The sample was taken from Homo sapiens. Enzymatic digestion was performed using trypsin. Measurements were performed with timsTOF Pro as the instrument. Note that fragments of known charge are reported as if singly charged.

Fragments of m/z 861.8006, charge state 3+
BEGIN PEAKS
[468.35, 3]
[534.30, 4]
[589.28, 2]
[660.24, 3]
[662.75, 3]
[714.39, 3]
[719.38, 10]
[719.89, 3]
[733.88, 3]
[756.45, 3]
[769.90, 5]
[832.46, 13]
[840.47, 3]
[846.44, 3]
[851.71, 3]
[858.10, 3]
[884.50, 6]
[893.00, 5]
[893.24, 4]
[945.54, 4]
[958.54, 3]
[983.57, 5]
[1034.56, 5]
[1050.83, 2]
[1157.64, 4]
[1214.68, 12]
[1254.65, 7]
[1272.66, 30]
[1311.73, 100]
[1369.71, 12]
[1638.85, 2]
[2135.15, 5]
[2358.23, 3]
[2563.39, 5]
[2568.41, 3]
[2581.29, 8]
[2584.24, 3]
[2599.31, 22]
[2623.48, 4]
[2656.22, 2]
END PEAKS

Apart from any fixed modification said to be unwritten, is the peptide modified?
Yes, carbamidomethylation on C6 and deamidation on N21.

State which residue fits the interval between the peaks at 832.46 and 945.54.
The spacing of 113.08 matches leucine or isoleucine (L/I), whose residue mass is 113.08.

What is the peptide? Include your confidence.
#1 KLLLQC[+57.0215]QVSSDPPATIIWTLN[+0.9840]GK (confidence 0.90)

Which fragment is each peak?
1311.73: y(12)
1272.66: b(11)
832.46: y(7)
1369.71: b(12)
1214.68: y(11)
719.38: y(6)
1254.65: b(11)-H2O
884.50: b(7)
983.57: b(8)
2135.15: b(19)-NH3
1157.64: b(10)
945.54: y(8)
756.45: b(6)
733.88: b(13)++
468.35: b(4)
1638.85: b(15)